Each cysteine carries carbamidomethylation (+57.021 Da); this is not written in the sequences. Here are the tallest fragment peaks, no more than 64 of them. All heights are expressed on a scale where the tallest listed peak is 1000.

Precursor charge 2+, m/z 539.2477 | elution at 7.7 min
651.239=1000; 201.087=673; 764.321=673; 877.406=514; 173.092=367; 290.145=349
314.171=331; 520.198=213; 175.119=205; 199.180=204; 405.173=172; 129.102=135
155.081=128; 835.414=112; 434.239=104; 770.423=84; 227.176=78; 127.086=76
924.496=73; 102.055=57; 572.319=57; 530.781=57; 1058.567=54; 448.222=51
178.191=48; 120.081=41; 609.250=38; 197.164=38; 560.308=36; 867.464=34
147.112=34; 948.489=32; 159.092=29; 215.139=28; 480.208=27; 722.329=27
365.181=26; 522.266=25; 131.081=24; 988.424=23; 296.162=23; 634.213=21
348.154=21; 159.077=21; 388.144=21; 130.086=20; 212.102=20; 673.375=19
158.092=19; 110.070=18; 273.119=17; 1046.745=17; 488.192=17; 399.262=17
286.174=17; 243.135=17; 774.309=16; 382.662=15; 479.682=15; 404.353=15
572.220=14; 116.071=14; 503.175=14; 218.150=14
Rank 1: AELIMDDDR
Certainty: 99%
Next best: n/a
Formula: C43H72N12O18S
Explained intensity: 75%
Bonds covered: 7 of 8
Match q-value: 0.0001
Neutral mass: 1076.481 Da
Residues whose order the peaks leave open: A1-E2
Annotated peaks: {"102.055": "E immonium", "158.092": "y1-NH3", "173.092": "a2", "175.119": "y1", "199.180": "int(LI-CO)", "201.087": "b2", "215.139": "int(EL-CO)", "227.176": "int(LI)", "243.135": "int(EL)", "273.119": "y2-NH3", "286.174": "a3", "290.145": "y2", "296.162": "b3-H2O", "314.171": "b3", "382.662": "y6^2", "388.144": "y3-NH3", "405.173": "y3", "503.175": "y4-NH3", "520.198": "y4", "634.213": "y5-NH3", "651.239": "y5", "764.321": "y6", "877.406": "y7"}

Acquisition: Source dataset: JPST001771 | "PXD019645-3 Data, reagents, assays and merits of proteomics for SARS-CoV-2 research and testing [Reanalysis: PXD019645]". Experimental condition: material: cells. Enzyme used for proteolysis: trypsin. These spectra were measured on Orbitrap Fusion Lumos.